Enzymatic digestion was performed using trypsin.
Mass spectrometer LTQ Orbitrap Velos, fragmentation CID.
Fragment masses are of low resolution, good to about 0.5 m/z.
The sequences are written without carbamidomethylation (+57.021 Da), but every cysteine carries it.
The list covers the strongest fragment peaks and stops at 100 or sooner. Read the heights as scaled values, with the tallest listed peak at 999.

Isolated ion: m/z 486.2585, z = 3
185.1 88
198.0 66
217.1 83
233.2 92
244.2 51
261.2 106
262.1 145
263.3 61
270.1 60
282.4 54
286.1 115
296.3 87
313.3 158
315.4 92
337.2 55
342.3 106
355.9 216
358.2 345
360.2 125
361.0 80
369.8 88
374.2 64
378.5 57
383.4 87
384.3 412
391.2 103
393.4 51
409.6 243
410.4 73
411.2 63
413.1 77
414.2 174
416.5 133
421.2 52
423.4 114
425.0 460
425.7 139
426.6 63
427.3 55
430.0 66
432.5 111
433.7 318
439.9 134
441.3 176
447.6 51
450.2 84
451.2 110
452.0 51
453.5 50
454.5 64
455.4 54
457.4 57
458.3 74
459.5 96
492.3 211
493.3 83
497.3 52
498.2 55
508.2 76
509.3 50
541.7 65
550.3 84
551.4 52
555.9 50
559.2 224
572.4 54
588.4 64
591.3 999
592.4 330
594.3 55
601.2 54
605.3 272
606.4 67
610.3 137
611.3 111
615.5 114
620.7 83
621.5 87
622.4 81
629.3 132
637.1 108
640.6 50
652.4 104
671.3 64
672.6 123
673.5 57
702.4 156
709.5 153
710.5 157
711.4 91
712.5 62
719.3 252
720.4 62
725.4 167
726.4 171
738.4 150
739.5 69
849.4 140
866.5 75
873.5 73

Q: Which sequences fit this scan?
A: AHLVAVFNEYQR(+10.01)
Estimated confidence: very strong

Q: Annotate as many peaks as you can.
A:
| m/z | ion |
|---|---|
| 185.1 | y1 |
| 296.3 | b6^2 or y2-NH3 |
| 313.3 | y2 |
| 369.8 | b7^2 |
| 421.2 | b4 |
| 433.7 | y6^2 |
| 458.3 | y3-H2O |
| 492.3 | b5 |
| 493.3 | b5 isotope |
| 591.3 | b6 |
| 592.4 | b6 isotope |
| 605.3 | y4 |
| 606.4 | y4 isotope |
| 637.1 | b11^2 |
| 719.3 | y5 |
| 738.4 | b7 |
| 739.5 | b7 isotope |
| 866.5 | y6 |

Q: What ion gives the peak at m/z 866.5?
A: m/z: 866.5 | Ion: y6 | Description: the last 6 residues (FNEYQR), charge 1+

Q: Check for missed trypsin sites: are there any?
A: No.

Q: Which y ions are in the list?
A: y1, y2, y4, y5 and y6.